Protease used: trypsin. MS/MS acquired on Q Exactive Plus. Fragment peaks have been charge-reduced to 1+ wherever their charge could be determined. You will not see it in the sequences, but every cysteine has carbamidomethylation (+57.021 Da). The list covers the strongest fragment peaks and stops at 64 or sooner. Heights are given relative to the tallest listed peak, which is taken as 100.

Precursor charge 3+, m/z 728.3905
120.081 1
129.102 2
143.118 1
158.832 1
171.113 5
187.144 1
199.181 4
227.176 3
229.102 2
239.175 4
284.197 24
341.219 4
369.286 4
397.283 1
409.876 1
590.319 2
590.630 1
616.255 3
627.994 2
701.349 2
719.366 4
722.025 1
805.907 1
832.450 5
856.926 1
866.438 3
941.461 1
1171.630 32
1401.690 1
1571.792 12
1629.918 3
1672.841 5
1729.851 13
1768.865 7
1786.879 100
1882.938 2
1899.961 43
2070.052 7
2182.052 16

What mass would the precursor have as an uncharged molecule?
With 1.00728 as the proton mass, (m/z − 1.00728) × 3 = 2182.150 Da.

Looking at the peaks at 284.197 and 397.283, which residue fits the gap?
A difference of 113.086 is observed; it matches leucine or isoleucine (L/I), residue mass 113.084.

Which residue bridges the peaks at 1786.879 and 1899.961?
For a gap of 113.082, the match is leucine or isoleucine (L/I), with residue mass 113.084.

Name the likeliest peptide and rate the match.
IGIIGGTGLDDPEILEGRTEK
Chance of being right: 0.99

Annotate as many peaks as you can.
1786.879 y17, 1899.961 y18, 1171.630 y10, 284.197 b3, 1729.851 y16, 1571.792 y14, 2070.052 y20, 1768.865 y17-18, 832.450 y7, 171.113 b2, 1672.841 y15, 341.219 internal GIIG, 369.286 a4, 199.181 internal II-28, 719.366 y6, 227.176 internal II, 701.349 y12^2, 129.102 y1-18, 590.319 y5, 1882.938 y18-17, 143.118 a2, 856.926 y16-17^2, 397.283 b4, 1401.690 y12

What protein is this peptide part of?
S-methyl-5'-thioadenosine phosphorylase (MTAP, Q13126), residues 12 to 32.

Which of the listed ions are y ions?
y5, y6, y7, y10, y12, y14, y15, y16, y17, y18 and y20.

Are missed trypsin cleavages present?
1 in total, after R18.